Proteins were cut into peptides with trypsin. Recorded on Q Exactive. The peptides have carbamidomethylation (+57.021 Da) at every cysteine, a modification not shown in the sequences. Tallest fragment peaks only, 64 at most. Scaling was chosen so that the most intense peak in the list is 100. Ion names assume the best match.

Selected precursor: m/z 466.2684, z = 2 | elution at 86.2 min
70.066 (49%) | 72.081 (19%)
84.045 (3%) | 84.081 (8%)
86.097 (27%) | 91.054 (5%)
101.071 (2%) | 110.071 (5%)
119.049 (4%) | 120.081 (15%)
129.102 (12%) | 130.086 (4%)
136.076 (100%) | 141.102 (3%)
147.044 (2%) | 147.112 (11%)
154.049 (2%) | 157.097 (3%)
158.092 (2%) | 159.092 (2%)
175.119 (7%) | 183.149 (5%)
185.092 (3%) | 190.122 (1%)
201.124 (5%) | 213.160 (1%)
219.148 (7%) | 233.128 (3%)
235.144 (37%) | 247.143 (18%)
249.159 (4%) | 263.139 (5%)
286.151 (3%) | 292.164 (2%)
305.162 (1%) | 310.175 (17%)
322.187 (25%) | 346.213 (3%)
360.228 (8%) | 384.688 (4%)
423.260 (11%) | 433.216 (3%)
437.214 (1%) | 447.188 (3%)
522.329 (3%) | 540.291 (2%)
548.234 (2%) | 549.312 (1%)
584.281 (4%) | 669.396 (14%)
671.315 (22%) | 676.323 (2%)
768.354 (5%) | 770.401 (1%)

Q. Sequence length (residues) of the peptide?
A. Residue count: 7.

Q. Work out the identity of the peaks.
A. y1 +K at 147.112, y2 +Y at 310.175, y3 +L at 423.260, y4 +V at 522.329, y5 +F at 669.396, b2 +YV at 263.139, y1-H2O at 129.102, y1-NH3 at 130.086, y2-H2O at 292.164, a2 at 235.144, int(VL) at 213.160, int(VF-CO) at 219.148, int(VF) at 247.143, int(VFV) at 346.213, int(FVL) at 360.228, Imm-V at 72.081, Imm-K-NH3 at 84.081, Imm-L/I at 86.097, Imm-F at 120.081, Imm-Y at 136.076

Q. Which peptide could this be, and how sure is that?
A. YVFVLYK
Estimated confidence: 99%